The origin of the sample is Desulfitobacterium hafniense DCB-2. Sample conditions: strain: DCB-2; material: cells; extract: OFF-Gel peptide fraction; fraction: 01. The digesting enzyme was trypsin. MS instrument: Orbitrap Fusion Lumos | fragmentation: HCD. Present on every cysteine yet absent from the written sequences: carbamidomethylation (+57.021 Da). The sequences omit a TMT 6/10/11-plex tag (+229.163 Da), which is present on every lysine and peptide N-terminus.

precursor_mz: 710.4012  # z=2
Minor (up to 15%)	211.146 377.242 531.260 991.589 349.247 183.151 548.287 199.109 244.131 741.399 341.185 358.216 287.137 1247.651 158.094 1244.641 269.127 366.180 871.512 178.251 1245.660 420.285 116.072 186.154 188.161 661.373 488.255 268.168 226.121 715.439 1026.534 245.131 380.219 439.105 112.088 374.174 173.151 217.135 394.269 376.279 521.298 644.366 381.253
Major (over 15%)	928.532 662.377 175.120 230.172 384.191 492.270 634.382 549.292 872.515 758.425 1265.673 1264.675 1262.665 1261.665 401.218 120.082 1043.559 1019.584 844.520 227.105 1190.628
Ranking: {"FDGLPLFPER": "99%"}
Molecular formula: C65[13C]4H103N14[15N]O17 | Calculated mass: 1418.7761 Da | Precursor mass error: +8.3 ppm | Share of listed intensity explained: 77% | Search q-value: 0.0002 | Protein match: Helicase domain protein (Dhaf_0637, B8FV56) | Organism: Desulfitobacterium hafniense | Precursor neutral mass: 1418.788 Da
What each peak is: 928.532 [y8], 662.377 [b4], 175.120 [y1], 230.172 [whole tag], 384.191 [y3-NH3], 492.270 [b2], 634.382 [a4], 549.292 [b3], 872.515 [b6], 758.425 [y6], 401.218 [y3], 120.082 [immonium F], 1043.559 [y9], 1019.584 [b7], 844.520 [a6], 227.105 [internal PE], 211.146 [internal LP], 377.242 [b1], 531.260 [y4-NH3], 991.589 [a7], 349.247 [a1], 183.151 [internal LP-CO], 548.287 [y4], 199.109 [internal PE-CO], 741.399 [y6-NH3], 358.216 [internal PLF], 287.137 [y2-NH3], 158.094 [y1-NH3], 871.512 [y7], 661.373 [y5], 268.168 [internal GLP], 1026.534 [y9-NH3], 245.131 [internal FP], 112.088 [immonium R-NH3], 374.174 [internal FPE], 217.135 [internal FP-CO], 521.298 [a3], 644.366 [b4-H2O], 381.253 [internal GLPL]